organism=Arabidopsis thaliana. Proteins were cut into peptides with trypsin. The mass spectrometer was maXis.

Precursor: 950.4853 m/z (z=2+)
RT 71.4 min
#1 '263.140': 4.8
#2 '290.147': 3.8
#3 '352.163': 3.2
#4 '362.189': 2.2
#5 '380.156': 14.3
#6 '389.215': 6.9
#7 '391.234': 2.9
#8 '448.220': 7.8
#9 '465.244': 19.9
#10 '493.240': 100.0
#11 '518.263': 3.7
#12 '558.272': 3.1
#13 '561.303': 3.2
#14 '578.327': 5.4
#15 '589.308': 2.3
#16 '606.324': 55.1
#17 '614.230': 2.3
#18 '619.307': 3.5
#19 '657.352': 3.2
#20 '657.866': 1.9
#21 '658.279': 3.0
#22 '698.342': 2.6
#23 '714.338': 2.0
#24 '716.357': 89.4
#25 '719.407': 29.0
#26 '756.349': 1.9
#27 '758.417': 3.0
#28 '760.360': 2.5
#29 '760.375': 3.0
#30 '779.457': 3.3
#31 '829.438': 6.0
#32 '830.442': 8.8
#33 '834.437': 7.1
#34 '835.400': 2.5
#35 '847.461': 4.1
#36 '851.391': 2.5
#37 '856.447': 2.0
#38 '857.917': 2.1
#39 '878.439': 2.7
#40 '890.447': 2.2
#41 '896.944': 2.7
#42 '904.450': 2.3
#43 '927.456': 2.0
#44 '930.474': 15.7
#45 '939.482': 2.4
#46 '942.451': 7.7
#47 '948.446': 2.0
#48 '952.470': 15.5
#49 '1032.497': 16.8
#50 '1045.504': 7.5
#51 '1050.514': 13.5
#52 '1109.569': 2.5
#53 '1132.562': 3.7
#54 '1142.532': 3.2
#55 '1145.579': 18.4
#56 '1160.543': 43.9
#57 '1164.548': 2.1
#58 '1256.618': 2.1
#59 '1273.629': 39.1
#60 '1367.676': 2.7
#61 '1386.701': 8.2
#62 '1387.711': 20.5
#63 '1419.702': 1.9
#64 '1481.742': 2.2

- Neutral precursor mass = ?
  1898.956 Da, obtained as 2 × (m/z − 1.00728).

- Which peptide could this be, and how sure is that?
  QGTNILLDDTLPTEVDR
ID confidence: confident, 99%

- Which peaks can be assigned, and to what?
  290.15 y2 | 389.22 y3 | 518.26 y4 | 619.31 y5 | 716.36 y6 | 829.44 y7 | 930.47 y8 | 1045.50 y9 | 1160.54 y10 | 1273.63 y11 | 1386.70 y12 | 698.34 y6-H2O | 1142.53 y10-H2O | 1256.62 y11-NH3 | 952.47 b9-H2O